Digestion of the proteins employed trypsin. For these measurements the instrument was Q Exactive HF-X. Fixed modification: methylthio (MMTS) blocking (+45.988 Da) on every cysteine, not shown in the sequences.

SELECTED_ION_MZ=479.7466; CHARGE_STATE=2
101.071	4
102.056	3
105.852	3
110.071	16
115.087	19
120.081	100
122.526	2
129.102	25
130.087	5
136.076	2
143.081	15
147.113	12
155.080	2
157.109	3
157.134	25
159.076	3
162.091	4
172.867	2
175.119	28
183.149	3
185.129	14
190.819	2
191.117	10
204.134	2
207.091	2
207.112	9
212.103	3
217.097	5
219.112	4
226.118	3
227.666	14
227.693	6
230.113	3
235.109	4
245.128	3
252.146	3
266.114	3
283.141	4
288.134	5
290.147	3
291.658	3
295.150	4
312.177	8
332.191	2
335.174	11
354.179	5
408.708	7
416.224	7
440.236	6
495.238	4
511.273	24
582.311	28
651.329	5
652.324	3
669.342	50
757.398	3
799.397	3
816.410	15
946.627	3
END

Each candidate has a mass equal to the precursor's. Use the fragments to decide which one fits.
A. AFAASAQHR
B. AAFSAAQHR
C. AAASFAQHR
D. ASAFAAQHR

AAFSAAQHR, option B. Ion types: b and y; matched: 8 for A, 12 for B, 7 for C and 8 for D.

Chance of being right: 99%
Matched peaks: 101.07 (imm Q), 110.07 (imm H), 115.09 (a2), 120.08 (imm F), 143.08 (b2), 157.11 (y1-H2O), 159.08 (SA internal), 175.12 (y1), 191.12 (AF-CO internal), 207.11 (FS-CO internal), 212.10 (SAA-H2O internal), 217.10 (FS-H2O internal), 219.11 (AF internal), 230.11 (SAA internal), 235.11 (FS internal), 290.15 (b3), 291.66 (y5^2), 295.15 (y2-NH3), 312.18 (y2), 335.17 (y6^2), 408.71 (y7^2), 440.24 (y3), 511.27 (y4), 582.31 (y5), 651.33 (y6-H2O), 669.34 (y6), 816.41 (y7)